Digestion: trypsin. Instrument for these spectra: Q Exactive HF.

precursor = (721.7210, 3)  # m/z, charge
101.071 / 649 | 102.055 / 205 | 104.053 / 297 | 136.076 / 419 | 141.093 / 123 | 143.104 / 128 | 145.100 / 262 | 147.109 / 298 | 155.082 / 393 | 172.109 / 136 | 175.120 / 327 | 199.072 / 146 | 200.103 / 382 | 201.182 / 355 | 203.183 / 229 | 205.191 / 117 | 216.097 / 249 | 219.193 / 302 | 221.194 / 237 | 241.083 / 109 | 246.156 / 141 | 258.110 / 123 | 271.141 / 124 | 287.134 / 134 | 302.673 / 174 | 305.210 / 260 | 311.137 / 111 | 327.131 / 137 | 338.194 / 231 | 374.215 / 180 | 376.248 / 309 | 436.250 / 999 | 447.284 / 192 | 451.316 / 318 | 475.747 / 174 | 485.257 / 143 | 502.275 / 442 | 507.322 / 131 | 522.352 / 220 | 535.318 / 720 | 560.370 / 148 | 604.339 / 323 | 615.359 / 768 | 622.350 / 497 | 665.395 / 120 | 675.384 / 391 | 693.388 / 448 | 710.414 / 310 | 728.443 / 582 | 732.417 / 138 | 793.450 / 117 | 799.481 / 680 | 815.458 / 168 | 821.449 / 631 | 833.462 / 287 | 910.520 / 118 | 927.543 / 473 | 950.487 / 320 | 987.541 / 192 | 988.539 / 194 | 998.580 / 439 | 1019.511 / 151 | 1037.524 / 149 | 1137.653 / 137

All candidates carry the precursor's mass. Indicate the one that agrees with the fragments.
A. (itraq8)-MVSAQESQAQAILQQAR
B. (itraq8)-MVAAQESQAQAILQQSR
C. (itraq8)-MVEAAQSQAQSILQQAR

Chosen: A ((itraq8)-MVSAQESQAQAILQQAR). b and y ions matched: 16 for A, 4 for B and 9 for C.

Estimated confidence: 0.99
Peak assignments: imm(Q) 101.071 | imm(E) 102.055 | imm(M) 104.053 | internal AQ-CO 172.109 | y1 175.120 | internal AQ 200.103 | internal SQ 216.097 | y2 246.156 | internal QE 258.110 | internal AQA 271.141 | internal SAQ 287.134 | y3 374.215 | b1 436.250 | y4 502.275 | a2 507.322 | b2 535.318 | b3-H2O 604.339 | y5 615.359 | b3 622.350 | a4 665.395 | b4-H2O 675.384 | b4 693.388 | y6 728.443 | a5 793.450 | y7 799.481 | b5 821.449 | y8-NH3 910.520 | y8 927.543 | b6 950.487 | y9 998.580 | b7-H2O 1019.511 | b7 1037.524